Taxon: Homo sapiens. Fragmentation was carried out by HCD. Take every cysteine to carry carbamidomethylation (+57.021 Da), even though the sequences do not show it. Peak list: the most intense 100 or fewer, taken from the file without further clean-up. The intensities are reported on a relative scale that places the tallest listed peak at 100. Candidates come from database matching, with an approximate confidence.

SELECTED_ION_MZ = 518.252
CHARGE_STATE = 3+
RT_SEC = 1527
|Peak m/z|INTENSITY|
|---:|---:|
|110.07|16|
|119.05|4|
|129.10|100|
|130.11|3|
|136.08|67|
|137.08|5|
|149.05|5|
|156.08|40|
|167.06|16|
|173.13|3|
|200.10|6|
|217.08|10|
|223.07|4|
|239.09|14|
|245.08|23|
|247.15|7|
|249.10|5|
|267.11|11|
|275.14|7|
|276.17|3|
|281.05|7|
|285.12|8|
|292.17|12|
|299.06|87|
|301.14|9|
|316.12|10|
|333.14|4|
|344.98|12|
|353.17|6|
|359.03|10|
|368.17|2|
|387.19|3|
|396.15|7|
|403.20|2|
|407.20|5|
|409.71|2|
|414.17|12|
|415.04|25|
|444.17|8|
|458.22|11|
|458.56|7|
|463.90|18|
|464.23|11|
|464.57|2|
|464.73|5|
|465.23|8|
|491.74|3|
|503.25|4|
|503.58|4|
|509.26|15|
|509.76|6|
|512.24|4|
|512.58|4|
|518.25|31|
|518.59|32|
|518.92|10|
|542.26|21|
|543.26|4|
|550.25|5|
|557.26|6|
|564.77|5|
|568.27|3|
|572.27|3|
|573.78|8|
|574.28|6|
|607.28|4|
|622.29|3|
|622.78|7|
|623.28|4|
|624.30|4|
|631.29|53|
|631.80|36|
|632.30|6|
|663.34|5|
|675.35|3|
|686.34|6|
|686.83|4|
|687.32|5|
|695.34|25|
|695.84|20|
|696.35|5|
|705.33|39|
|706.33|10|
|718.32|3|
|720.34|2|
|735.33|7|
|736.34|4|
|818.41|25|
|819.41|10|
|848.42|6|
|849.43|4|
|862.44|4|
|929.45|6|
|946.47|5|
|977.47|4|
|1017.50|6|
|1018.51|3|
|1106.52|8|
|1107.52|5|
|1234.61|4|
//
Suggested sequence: YKDEAQLYKEEH
Probability: 0.99
Alternatives: nothing close
Elemental formula: C69H101N17O24 | Matched intensity: 64% | Cleavages seen: 11 of 11 | From protein: Exocyst complex component 3 (EXOC3, O60645) | Residues whose order the peaks leave open: none
Identified fragments:
imm H 110.07
imm Y 136.08
imm Y M+1 137.08
y1 156.08
internal AQ 200.10
internal DE-CO 217.08
internal DE 245.08
y2-H2O 267.11
b2-NH3 275.14
y2 285.12
b2 292.17
internal DEA 316.12
y5++ 353.17
b6++ 368.17
internal KEE 387.19
y3-H2O 396.15
b3 407.20
y6++ 409.71
y3 414.17
internal DEAQ 444.17
y11+++ 463.90
y11+++ M+1 464.23
y11+++ M+2 464.57
y7-NH3++ 465.23
y8++ 509.26
y8++ M+1 509.76
prec-H2O+++ 512.24
prec-NH3+++ 512.58
prec+++ 518.25
prec+++ M+1 518.59
prec+++ M+2 518.92
y4 542.26
y4 M+1 543.26
internal YKEE 550.25
y9-H2O++ 564.77
y9++ 573.78
y9++ M+1 574.28
b5 607.28
y10-H2O++ 622.29
y10-NH3++ 622.78
y10-NH3++ M+1 623.28
y10++ 631.29
y10++ M+1 631.80
y10++ M+2 632.30
y11-H2O++ 686.34
y5-H2O 687.32
y11++ 695.34
y11++ M+1 695.84
y11++ M+2 696.35
y5 705.33
y5 M+1 706.33
b6 735.33
b6 M+1 736.34
y6 818.41
y6 M+1 819.41
b7 848.42
b7 M+1 849.43
y7-NH3 929.45
y7 946.47
y8 1017.50
y8 M+1 1018.51